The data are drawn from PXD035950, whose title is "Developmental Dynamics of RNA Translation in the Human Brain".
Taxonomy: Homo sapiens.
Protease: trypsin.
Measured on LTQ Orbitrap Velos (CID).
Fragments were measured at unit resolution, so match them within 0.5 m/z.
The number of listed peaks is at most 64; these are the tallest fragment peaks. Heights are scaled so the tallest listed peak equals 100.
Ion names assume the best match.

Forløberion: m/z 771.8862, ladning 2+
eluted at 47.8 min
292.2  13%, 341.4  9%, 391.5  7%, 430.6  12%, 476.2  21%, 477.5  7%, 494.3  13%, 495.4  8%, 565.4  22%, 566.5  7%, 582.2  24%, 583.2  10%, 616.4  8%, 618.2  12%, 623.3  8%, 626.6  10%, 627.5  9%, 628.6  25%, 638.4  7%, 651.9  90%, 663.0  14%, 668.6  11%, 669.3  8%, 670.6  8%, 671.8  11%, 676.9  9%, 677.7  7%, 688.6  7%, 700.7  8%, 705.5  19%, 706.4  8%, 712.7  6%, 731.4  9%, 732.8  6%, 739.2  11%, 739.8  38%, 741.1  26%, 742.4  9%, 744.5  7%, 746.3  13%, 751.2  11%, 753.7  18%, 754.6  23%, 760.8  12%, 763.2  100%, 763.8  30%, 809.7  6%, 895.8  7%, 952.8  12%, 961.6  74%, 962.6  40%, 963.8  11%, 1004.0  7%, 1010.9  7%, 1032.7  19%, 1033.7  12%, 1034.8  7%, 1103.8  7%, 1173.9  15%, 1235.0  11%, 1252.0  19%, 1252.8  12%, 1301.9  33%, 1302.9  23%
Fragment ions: 292.2 y3, 391.5 y4, 494.3 b5-17, 565.4 b6-17, 566.5 b6-17 iso1, 626.6 b12(2+), 763.2 p-18(2+), 961.6 y9, 962.6 y9 iso1, 1032.7 y10, 1033.7 y10 iso1, 1103.8 y11, 1252.0 b12, 1252.8 b12 iso1, 1301.9 y13, 1302.9 y13 iso1
Interpretation: QLPTAAPDKTEVTGD [near certain, 99%]
Formula: C65H107N17O26 | Calculated monoisotopic mass: 1541.7573 Da | Precursor mass error: +0.3 ppm | Explained intensity: 38% | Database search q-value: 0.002 | Source protein: cAMP-regulated phosphoprotein 19 (ARPP19, P56211) | Taxon: Homo sapiens | Specificity: one end was not made by the enzyme | Order not fixed by the main ion series: Q1-L2, P3-T4, P7-E11, T13-D15